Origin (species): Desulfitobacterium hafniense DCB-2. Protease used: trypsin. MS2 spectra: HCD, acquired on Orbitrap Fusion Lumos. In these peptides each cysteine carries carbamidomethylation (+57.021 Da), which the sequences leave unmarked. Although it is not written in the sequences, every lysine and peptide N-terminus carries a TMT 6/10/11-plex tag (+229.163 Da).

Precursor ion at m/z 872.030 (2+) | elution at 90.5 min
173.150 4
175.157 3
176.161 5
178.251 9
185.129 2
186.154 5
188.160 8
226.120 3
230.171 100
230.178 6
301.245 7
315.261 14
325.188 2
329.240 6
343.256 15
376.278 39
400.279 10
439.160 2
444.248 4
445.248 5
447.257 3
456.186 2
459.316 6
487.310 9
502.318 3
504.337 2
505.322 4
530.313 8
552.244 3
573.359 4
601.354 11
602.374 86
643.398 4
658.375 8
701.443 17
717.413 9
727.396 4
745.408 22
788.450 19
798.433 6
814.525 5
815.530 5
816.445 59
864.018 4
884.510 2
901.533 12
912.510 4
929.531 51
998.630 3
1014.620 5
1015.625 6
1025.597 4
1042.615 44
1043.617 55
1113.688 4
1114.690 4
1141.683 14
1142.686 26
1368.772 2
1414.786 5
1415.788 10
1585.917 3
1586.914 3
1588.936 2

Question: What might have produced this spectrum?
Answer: LGSNGSAILVPEK
Match confidence: 0.99

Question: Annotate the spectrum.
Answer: 185.129 [int. AI], 230.171 [cleaved tag], 315.261 [a1], 343.256 [b1], 376.278 [y1], 400.279 [b2], 459.316 [a3], 487.310 [b3], 505.322 [y2], 573.359 [a4], 601.354 [b4], 602.374 [y3], 658.375 [b5], 701.443 [y4], 717.413 [a6], 727.396 [b6-H2O], 745.408 [b6], 788.450 [a7], 798.433 [b7-H2O], 814.525 [y5], 816.445 [b7], 901.533 [a8], 912.510 [b8-NH3], 929.531 [b8], 1014.620 [a9], 1015.625 [a9 isotope], 1025.597 [b9-NH3], 1042.615 [b9], 1043.617 [b9 isotope], 1113.688 [a10], 1114.690 [a10 isotope], 1141.683 [b10]

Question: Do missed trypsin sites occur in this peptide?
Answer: None.

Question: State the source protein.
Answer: Flagellar M-ring protein (Dhaf_4150, B8FTR6), residues 78 to 90.

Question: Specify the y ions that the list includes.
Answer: y1, y2, y3, y4 and y5.

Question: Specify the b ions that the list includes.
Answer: b1, b2, b3, b4, b5, b6, b7, b8, b9 and b10.